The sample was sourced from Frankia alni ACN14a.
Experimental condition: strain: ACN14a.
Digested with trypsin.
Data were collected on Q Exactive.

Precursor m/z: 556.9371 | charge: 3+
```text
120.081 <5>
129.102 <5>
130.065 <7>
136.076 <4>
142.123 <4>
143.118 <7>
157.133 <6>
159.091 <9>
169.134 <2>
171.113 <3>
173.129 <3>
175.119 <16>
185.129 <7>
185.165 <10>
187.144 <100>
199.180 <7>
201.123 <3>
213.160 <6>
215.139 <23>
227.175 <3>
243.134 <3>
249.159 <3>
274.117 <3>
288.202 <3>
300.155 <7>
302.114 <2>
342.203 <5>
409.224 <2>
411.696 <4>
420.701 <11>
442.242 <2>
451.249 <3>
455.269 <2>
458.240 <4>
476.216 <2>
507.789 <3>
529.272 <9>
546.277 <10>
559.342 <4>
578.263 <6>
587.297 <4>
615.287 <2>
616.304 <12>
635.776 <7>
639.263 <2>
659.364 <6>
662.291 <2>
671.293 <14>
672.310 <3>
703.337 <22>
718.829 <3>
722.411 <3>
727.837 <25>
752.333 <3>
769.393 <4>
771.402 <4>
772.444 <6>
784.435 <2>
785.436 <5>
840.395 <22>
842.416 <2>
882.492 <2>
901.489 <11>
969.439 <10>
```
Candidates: {"TILADWEHSSPQER": "99%"}
Molecular formula: C72H109N21O25
Calculated mass: 1667.7903 Da
Precursor mass error: -0.5 ppm
Share of listed intensity explained: 67%
Cleavages seen: 10 of 13
From protein: Epoxide hydrolase (FRAAL0502, Q0RTC4)
Observed mass: 1667.789 Da
Matched peaks: 157.133: internal LA-CO, 159.091: Imm-W, 175.119: y1, 185.129: internal LA, 187.144: a2, 199.180: internal IL-CO, 215.139: b2, 227.175: internal IL, 274.117: internal DW-CO, 300.155: internal LAD, 302.114: internal DW, 411.696: y7-H2O^2, 420.701: y7^2, 476.216: y8-H2O^2, 529.272: y4, 578.263: y9^2, 616.304: y5, 635.776: y10^2, 662.291: y11-H2O^2, 671.293: y11^2, 703.337: y6, 718.829: y12-H2O^2, 727.837: y12^2, 840.395: y7, 969.439: y8